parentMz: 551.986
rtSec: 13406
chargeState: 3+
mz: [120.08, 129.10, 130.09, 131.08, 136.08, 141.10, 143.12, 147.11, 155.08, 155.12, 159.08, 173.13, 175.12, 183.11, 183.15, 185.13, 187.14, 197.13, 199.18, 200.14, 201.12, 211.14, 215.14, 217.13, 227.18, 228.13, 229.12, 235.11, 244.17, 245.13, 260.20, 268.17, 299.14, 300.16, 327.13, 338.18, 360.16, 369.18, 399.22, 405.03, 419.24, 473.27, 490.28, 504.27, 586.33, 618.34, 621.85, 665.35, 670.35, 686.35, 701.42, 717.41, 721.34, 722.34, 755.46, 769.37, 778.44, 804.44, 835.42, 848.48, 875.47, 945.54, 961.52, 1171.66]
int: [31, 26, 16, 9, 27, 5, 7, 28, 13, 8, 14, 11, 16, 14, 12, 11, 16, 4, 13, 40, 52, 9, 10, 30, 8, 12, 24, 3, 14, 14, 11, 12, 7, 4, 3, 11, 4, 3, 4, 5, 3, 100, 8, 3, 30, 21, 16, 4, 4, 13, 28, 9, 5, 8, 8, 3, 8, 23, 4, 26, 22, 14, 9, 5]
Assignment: NLLAAPIEDSKELLK (0.99)
Modified residues: none
Elemental formula: C74H128N18O24
Explained intensity: 22%
Bond coverage: 7 of 14
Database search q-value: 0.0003
Precursor neutral mass: 1652.936 Da
Stretches of unproven order: N1-L2, L3-A4, P6-I7, E8-E12
Assignments: y1-H2O at 129.10, y1-NH3 at 130.09, y1 at 147.11, y3(2+) at 187.14, a2 at 200.14, b2 at 228.13, y2 at 260.20, y10(2+) at 586.33, y11(2+) at 621.85, y8 at 961.52, y10 at 1171.66

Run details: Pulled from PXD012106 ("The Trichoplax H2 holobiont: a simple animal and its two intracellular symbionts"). Sample species: Trichoplax sp. H2. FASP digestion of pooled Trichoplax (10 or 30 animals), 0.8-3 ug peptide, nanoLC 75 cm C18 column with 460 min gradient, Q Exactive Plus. The proteins underwent trypsin digestion. Acquired with HCD fragmentation.